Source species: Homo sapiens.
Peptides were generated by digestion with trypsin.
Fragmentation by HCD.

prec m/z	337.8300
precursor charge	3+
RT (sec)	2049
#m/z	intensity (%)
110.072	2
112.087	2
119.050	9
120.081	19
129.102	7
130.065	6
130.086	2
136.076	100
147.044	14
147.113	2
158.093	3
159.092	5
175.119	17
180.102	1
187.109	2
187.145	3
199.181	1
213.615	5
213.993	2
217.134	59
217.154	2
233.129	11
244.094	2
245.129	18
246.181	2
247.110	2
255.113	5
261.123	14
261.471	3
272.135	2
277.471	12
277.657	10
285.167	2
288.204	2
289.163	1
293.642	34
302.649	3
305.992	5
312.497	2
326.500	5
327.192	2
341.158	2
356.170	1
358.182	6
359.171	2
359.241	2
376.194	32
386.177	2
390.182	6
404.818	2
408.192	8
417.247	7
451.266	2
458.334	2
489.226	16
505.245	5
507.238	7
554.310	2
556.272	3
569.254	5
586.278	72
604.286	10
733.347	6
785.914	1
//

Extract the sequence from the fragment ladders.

The precursor sits at m/z 337.8300 with charge 3+, so the neutral mass is 1010.468 Da.

y ions, from the C-terminus, starting at water plus a proton (19.018):
y1 175.119: +156.101 = R
y2 289.163: +114.044 = N
y3 376.194: +87.031 = S
y4 507.238: +131.044 = M
y5 604.286: +97.048 = P
Interval from the last y ion to the full peptide (MH+): 407.19 = an open gap

b series | from N-terminus | start H+ (1.007):
b2 261.123: +260.116 = a gap consistent with L/I + M(+15.99), or P + Y
b3 408.192: +147.069 = F
b4 505.245: +97.053 = P

Partial sequence: <260.116>FPMSNR.

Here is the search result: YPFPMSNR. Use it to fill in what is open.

Gap 260.116 -> YP (260.116)
Calculated mass 1010.464 Da; observed 1010.468 Da.

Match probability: 0.99
Fragment matches: y1 = 175.119; y2 = 289.163; y3 = 376.194; y4 = 507.238; y5 = 604.286; y5²⁺ = 302.649; b2 = 261.123; b3 = 408.192; b4 = 505.245; y1-NH3 = 158.093; y2-NH3 = 272.135; y3-H2O = 358.182; y3-NH3 = 359.171; y4-H2O = 489.226; y5-H2O = 586.278; y5-H2O²⁺ = 293.642; y6-H2O = 733.347; b3-H2O = 390.182; a2 = 233.129; int. PF-CO = 217.134; int. PF = 245.129; Imm-R-NH3 = 112.087; Imm-F = 120.081; Imm-Y = 136.076